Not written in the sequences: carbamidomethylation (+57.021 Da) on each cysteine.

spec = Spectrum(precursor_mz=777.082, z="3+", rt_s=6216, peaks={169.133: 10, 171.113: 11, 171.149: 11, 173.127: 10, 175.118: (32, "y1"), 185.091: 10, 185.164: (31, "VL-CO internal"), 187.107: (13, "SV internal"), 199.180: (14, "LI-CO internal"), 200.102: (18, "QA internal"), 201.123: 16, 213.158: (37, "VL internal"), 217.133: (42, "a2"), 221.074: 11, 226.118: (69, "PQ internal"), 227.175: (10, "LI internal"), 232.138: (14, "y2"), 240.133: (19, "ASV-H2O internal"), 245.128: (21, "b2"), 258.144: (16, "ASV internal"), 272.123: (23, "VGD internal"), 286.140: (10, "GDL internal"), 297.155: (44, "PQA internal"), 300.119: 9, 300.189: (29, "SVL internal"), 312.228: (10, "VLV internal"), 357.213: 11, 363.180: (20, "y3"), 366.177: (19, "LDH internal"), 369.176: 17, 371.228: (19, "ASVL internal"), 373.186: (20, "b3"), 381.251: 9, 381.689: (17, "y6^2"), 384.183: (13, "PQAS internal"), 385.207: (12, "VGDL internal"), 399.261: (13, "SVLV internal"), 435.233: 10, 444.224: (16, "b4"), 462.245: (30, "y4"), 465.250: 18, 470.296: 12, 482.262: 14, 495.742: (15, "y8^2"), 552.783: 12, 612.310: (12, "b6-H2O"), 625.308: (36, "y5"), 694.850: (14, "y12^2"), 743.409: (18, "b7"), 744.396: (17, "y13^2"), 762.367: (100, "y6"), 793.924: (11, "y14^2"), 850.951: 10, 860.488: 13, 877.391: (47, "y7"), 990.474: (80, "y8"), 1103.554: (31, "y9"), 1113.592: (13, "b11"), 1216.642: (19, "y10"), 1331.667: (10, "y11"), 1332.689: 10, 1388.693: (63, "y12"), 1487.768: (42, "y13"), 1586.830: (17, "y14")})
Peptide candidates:
  FPQASVLVVGDLILDHYVMGR (prob. 99%)
Modified residues: none | Share of listed intensity explained: 84% | Bond coverage: 17 of 20 | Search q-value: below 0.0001 | Measured neutral mass: 2328.224 Da | Residues whose order the peaks leave open: F1-P2, S5-L7

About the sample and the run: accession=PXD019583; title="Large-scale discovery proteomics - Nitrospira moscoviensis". The sample under study is from Nitrospira moscoviensis. Sample conditions: run type: fraction series; strain: M-1; genome: NZ_CP011801.1; material: cells; medium: NOB mineral salts medium with nitrite; setting: membrane bioreactor, steady state; extract: soluble protein fraction, high pH reversed-phase fractionated; fraction: high pH fraction 8. Proteolysis was carried out with trypsin. Instrument of acquisition: Q Exactive.